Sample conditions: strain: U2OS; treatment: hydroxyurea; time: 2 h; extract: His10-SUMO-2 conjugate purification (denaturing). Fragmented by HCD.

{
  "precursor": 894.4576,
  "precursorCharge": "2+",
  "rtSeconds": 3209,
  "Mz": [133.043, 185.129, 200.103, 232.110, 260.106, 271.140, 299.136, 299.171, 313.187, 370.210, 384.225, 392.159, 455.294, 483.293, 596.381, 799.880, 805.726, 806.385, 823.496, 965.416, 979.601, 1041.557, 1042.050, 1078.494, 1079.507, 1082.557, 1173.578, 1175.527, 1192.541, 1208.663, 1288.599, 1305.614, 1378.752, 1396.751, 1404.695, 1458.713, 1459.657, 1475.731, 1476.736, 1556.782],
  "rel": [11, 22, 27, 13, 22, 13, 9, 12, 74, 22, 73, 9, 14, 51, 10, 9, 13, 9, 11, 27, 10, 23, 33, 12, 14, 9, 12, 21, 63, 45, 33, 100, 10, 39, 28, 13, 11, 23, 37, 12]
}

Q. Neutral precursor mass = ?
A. Take the m/z, subtract 1.00728, multiply what remains by 2, and you get 1786.901 Da.

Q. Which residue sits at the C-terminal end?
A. Asparagine (N).

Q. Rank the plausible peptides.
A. LAQAVLNLRNDSTC[+57.0215]VN - near certain, 99%

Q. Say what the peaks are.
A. 392.159 [y_3], 965.416 [y_8], 1078.494 [y_9], 1192.541 [y_10], 1305.614 [y_11], 1404.695 [y_12], 1475.731 [y_13], 185.129 [b_2], 313.187 [b_3], 384.225 [b_4], 483.293 [b_5], 596.381 [b_6], 823.496 [b_8], 979.601 [b_9], 1208.663 [b_11], 1396.751 [b_13], 1556.782 [b_14], 1175.527 [y_10-NH3], 1288.599 [y_11-NH3], 1458.713 [y_13-NH3], 1378.752 [b_13-H2O], 455.294 [a_5], 200.103 [internal AQ], 232.110 [internal C[+57.0215]V-CO], 260.106 [internal C[+57.0215]V], 271.140 [internal AQA], 299.171 [internal QAV], 370.210 [internal AQAV], 133.043 [immonium C(cam)], 1476.736 [y_13 isotope]

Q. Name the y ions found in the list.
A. y3, y8, y9, y10, y11, y12 and y13.

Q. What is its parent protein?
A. Zinc finger and BTB domain-containing protein 26 (ZBTB26, Q9HCK0), residues 426 to 441.

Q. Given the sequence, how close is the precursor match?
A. Error +0.6 ppm vs. calculated m/z 894.4571.

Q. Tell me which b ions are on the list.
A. b2, b3, b4, b5, b6, b8, b9, b11, b13 and b14.